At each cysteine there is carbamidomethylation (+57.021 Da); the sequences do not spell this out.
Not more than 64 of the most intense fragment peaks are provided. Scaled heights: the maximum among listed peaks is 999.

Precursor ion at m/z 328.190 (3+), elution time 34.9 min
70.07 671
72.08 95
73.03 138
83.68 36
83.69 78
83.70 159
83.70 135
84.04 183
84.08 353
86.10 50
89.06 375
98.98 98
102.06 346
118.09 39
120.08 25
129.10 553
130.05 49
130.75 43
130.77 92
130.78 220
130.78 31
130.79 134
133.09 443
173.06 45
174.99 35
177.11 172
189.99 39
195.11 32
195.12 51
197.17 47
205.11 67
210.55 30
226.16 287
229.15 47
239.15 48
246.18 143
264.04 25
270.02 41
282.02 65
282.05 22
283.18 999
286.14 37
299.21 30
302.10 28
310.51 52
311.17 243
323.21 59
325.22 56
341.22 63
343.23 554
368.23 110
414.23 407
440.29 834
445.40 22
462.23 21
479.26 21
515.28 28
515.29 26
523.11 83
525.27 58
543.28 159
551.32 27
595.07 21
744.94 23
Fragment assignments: y(1) 118.09, y(2) 246.18, y(3) 343.23, y(4) 440.29, b(3) 299.21, b(4) 414.23, b(5) 543.28, y(2)-NH3 229.15, y(3)-H2O 325.22, y(5)-H2O 551.32, b(5)-H2O 525.27, a(5) 515.29, IGD internal 286.14, GDE internal 302.10, PPK internal 323.21, immonium P 70.07, immonium V 72.08, immonium E-H2O 84.04, immonium K-NH3 84.08, immonium L/I 86.10, immonium E 102.06
Candidate peptides:
1. KIGDEPPKV (confidence 99%)
Mods: none
Molecular formula: C44H75N11O14
Theoretical neutral mass: 981.5495 Da
Explained intensity: 44%
Bond coverage: 6 of 8
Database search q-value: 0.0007
Species: Homo sapiens
Residues the ladder does not order: K1-G3

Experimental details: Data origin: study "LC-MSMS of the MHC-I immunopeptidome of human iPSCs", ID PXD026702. Organism of origin: Homo sapiens. Measurement was carried out with no protease digestion. Instrument of acquisition: Q Exactive HF.